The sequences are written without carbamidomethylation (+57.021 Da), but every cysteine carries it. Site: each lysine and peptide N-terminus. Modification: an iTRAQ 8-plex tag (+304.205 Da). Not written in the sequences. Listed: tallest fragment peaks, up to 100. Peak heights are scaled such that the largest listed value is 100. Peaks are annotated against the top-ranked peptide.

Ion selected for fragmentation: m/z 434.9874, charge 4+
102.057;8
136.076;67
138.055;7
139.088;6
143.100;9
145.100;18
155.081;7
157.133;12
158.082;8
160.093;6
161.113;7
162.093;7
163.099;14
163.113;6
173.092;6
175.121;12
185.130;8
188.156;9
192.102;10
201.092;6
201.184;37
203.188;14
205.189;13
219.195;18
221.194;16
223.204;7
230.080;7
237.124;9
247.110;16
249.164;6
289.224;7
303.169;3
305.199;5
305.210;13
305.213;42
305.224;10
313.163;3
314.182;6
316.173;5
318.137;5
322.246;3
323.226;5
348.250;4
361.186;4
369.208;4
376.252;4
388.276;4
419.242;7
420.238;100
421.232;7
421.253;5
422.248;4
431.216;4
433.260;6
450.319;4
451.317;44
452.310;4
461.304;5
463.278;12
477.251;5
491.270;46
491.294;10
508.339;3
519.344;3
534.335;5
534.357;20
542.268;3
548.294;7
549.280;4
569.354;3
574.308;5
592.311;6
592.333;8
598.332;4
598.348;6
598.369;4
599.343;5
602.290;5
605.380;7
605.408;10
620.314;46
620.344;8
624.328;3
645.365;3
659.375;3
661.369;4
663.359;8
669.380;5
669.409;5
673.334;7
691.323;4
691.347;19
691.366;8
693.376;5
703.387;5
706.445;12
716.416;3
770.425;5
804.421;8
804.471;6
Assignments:
- 451.317: y1
- 598.348: y2
- 669.380: y3
- 770.425: y4
- 420.238: b1
- 491.270: b2
- 620.314: b3
- 691.347: b4
- 804.421: b5
- 602.290: b3-H2O
- 673.334: b4-H2O
- 463.278: a2
- 592.311: a3
- 136.076: immonium Y
- 305.210: tag ion
Possible identities:
#1 DAEALYTAM[+15.9949]K: confident
Modifications: oxidation on M9
Molecular formula: C62[13C]14H125N17[15N]2O24S
Calculated mass: 1735.9276 Da
Share of listed intensity explained: 38%
Protein: Annexin (ANXA6, A0ABI7Y8N5)
Measured neutral mass: 1735.920 Da

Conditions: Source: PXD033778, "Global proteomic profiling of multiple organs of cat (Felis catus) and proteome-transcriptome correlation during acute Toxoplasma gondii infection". The sample originates from Felis catus. The sample: time: 7 days post-infection. Digestion was done with trypsin. The mass spectrometer was TripleTOF 5600.